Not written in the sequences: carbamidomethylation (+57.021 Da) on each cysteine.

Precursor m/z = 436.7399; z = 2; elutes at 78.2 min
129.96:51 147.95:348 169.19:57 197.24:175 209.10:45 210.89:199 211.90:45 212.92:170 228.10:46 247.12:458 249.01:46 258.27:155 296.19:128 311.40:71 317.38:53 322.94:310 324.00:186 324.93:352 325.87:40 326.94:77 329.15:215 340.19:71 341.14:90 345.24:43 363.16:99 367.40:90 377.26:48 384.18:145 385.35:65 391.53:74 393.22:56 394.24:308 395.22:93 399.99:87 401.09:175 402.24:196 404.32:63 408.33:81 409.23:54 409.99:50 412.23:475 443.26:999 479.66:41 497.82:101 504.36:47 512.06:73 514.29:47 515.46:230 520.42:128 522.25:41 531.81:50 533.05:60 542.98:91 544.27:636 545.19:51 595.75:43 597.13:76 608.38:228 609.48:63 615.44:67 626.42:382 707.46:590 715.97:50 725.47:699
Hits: {"SGLATPVVE": 0.99}
Elemental formula: C38H65N9O14
Precursor error: +0.2 ppm
Backbone bonds with an ion: 5 of 8
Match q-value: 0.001
Protein's organism: Schizosaccharomyces pombe
Matched peaks:
129.96: y1-18
147.95: y1
247.12: y2
258.27: b3
329.15: b4
402.24: a5
412.23: b5-18
443.26: y4
544.27: y5
545.19: y5 M+1
608.38: b7-18
609.48: b7-18 M+1
615.44: y6
626.42: b7
725.47: b8

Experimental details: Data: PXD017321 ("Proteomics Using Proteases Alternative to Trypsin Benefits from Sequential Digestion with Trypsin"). Source species: Schizosaccharomyces pombe OY26. Experimental condition: strain: oy26; material: whole cell lysate; extract: in-gel digest with GluC. The proteins underwent Glu-C digestion. The mass spectrometer used was LTQ Orbitrap Elite, with CID as the fragmentation method. MS2 resolution: low (0.5 m/z tolerance).